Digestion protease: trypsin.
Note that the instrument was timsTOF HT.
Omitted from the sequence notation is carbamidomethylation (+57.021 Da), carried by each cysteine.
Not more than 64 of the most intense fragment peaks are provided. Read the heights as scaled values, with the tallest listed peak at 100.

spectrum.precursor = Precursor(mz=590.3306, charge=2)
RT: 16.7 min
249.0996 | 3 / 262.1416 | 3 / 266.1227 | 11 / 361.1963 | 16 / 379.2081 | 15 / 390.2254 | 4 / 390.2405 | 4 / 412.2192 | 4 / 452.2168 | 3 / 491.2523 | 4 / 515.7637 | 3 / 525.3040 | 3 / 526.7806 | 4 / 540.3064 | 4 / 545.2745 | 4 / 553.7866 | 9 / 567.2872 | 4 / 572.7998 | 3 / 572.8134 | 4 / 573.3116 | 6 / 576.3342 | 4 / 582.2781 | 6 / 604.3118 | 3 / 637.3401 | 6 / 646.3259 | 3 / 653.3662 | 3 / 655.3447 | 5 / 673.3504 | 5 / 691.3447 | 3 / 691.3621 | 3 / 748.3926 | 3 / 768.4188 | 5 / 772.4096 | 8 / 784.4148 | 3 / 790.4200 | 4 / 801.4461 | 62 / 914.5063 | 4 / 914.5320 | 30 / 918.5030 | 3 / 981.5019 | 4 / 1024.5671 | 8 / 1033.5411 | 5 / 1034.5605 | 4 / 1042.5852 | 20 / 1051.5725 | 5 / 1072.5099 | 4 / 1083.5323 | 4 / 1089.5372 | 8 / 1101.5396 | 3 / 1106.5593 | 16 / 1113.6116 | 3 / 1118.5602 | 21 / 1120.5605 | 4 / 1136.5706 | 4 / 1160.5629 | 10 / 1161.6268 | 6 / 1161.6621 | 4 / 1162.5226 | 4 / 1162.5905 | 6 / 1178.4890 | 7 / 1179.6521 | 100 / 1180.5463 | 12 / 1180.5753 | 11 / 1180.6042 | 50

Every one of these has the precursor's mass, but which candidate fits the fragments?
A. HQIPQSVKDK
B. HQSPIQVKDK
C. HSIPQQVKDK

A, i.e. HQIPQSVKDK. Count the b and y ions that match: 13 for A, 9 for B and 7 for C.

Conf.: 0.99
Labelled peaks: 1179.6521 is prec; 801.4461 is y7; 914.5320 is y8; 1042.5852 is y9; 361.1963 is b3-H2O; 379.2081 is b3; 266.1227 is b2; 1024.5671 is y9-H2O; 772.4096 is b7-H2O; 673.3504 is b6-H2O; 655.3447 is int(PQSVKD); 1033.5411 is b9; 790.4200 is b7; 412.2192 is int(PQSV); 390.2405 is y3; 576.3342 is y5; 918.5030 is b8; 262.1416 is y2; 249.0996 is b2-NH3; 784.4148 is y7-NH3; 604.3118 is b5; 691.3447 is b6